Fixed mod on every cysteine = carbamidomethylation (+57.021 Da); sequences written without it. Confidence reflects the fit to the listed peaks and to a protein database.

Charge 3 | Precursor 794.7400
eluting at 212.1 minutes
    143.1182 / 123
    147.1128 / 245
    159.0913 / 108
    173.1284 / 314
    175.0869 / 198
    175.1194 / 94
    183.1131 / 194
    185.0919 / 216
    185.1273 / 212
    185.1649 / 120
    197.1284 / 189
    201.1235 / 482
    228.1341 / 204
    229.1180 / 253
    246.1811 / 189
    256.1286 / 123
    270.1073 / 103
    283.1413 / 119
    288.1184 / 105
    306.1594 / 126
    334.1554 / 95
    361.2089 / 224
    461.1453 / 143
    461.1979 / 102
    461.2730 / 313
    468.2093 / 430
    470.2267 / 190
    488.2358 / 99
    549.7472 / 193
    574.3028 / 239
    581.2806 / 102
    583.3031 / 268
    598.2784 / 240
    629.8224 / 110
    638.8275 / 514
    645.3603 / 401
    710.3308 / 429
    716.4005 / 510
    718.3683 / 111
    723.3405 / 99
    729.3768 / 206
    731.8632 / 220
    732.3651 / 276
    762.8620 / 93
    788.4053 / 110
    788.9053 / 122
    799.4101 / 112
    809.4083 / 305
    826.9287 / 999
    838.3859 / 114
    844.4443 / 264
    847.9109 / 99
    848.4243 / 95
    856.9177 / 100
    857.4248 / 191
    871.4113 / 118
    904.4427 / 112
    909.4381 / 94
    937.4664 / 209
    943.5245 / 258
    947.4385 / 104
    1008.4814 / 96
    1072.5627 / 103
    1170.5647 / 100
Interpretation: ATDLSIQPPSADLEVQAGQVDVK picked at isotope +1
Probability correct: 85%
Lower-ranked matches: ATDLSIQ[Deamidated]PPSADLEVQAGQVDVK - 5%
A deamidated peptide is hard to tell from a heavier isotope of the unmodified one.
Modifications: none
Elemental formula: C102H169N27O38
Explained intensity: 39%
Bonds covered: 11 of 22
Protein: Protein AHNAK2 (AHNAK2, Q8IVF2)
Identified fragments for the leading candidate:
y1 +K 147.1128
y2 +V 246.1811
y3 +D 361.2089
y6 +GQV 645.3603
y7 +A 716.4005
y8 +Q 844.4443
y9 +V 943.5245
y10 +E 1072.5627
y16^2+ 826.9287
b3 +ATD 288.1184
b5 +LS 488.2358
b7 +IQ 729.3768
b3-H2O 270.1073
b5-H2O 470.2267
b6-H2O 583.3031
b8-NH3 809.4083
precursor-H2O^3+ 788.4053
internal PSA 256.1286
internal PPSAD 468.2093

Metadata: The specimen is from Homo sapiens. Sample conditions: strain: U2OS; material: whole cell lysate; method: SILAC (light vs heavy arginine), Q Exactive Top10 DDA. The protease used was trypsin. The peptide ions were fragmented by HCD.